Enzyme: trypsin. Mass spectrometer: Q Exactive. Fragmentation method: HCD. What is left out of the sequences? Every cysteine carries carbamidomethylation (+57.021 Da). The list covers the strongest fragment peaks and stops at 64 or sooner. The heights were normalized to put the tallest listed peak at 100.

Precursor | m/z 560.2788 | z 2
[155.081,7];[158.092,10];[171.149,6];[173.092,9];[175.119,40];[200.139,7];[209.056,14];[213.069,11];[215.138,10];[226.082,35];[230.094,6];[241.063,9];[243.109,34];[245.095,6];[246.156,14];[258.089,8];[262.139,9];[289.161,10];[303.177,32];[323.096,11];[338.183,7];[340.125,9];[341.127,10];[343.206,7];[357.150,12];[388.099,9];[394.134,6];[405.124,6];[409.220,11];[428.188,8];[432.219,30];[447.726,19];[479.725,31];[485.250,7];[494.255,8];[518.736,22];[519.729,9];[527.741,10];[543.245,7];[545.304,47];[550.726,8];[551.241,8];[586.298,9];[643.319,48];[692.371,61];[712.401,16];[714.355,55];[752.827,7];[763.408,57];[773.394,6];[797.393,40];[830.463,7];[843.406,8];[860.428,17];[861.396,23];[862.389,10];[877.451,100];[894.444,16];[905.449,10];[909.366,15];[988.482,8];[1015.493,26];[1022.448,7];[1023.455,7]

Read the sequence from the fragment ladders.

In neutral form, the 2+ precursor at m/z 560.2788 has a mass of 1118.543 Da.

The y-ion series, read from the C-terminus, with a start of 19.018 (water plus a proton):
y1 175.119: +156.101 = R
y2 303.177: +128.058 = Q
y3 432.219: +129.042 = E
y4 545.304: +113.085 = L/I
y5 692.371: +147.067 = F
y6 763.408: +71.037 = A
y7 877.451: +114.043 = N
The whole peptide (MH+) lies 242.10 above the last y ion, matching a gap, perhaps N + Q

Stepping through the b ions from the N-terminus, beginning from a proton (1.007):
b2 243.109: +242.102 = a gap, perhaps N + Q
b3 357.150: +114.041 = N
b4 428.188: +71.038 = A

What the steps support is <242.102>NAFLEQR; they leave the rest open. Each L may be isoleucine.

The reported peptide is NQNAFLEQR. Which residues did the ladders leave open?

242.102 = NQ (calculated 242.102)
Whole peptide: calculated 1118.547 Da, measured 1118.543.

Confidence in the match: almost certain
Annotation: y7 at 877.451 | y5 at 692.371 | y6 at 763.408 | y4 at 545.304 | y1 at 175.119 | b2-NH3 at 226.082 | b2 at 243.109 | y2 at 303.177 | y3 at 432.219 | y7-NH3 at 860.428 | b3 at 357.150 | y1-NH3 at 158.092 | b3-NH3 at 340.125 | y8-NH3 at 988.482 | b4 at 428.188 | y8-H2O(2+) at 494.255
Probable second peptide in the scan: CPM[+15.9949]AGTFYR/2 at m/z 559.74, with b2 at 258.089 | y2 at 338.183 | b3 at 405.124 | y3 at 485.250 | y4 at 586.298 | y5 at 643.319 | y6 at 714.355 | y7 at 861.396